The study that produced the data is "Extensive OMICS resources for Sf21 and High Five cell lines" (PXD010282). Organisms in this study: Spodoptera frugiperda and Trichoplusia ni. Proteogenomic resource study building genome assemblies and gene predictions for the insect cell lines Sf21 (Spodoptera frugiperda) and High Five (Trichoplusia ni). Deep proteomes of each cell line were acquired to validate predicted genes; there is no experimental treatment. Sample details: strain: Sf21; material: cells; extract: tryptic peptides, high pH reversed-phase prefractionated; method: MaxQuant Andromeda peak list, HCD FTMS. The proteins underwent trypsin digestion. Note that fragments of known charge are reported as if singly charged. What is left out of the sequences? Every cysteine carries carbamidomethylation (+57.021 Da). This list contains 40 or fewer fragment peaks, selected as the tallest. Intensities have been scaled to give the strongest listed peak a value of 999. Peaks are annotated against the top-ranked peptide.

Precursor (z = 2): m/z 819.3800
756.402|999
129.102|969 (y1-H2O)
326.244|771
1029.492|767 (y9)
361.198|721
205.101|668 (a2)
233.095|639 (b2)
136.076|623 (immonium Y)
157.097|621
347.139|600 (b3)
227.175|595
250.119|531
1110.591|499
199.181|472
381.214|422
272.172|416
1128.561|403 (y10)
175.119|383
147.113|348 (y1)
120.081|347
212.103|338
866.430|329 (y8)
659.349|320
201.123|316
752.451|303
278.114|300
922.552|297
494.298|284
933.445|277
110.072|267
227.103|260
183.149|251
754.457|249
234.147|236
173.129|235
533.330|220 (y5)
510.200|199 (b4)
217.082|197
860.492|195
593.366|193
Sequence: TMNYVYSMDSTVVK
Confidence: 99%
Modifications: none; Chemical formula: C71H112N16O24S2; Calculated monoisotopic mass: 1636.7477 Da; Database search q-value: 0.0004; Protein match: Nucleolar protein 10 isoform X10 (LOC118273387, A0A9R0DMC6); Protein positions: 283-296; Protein's organism: Spodoptera frugiperda; Order not shown by the fragments: T1-M2, S7-D9, S10-V13